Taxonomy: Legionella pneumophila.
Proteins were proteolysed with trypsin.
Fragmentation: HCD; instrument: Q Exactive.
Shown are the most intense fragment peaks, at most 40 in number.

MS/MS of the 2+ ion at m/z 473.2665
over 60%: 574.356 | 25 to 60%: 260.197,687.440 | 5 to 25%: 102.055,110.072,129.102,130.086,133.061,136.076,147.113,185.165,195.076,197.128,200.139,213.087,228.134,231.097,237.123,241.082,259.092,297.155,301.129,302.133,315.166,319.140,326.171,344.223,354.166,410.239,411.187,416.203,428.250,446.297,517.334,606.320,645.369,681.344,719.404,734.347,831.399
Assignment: EEIGASVIK
ID confidence: firm
Competing matches: n/a
Mods: none; Chemical formula: C41H72N10O15; Theoretical neutral mass: 944.5179 Da; Mass error: +0.6 ppm; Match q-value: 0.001
Explained peaks: a1 102.055, y1-H2O 129.102, y1-NH3 130.086, y1 147.113, a2 231.097, b2-H2O 241.082, b2 259.092, y2 260.197, internal GASV 315.166, y7++ 344.223, b3-H2O 354.166, b4-H2O 411.187, y4 446.297, y5 517.334, y6 574.356, y7 687.440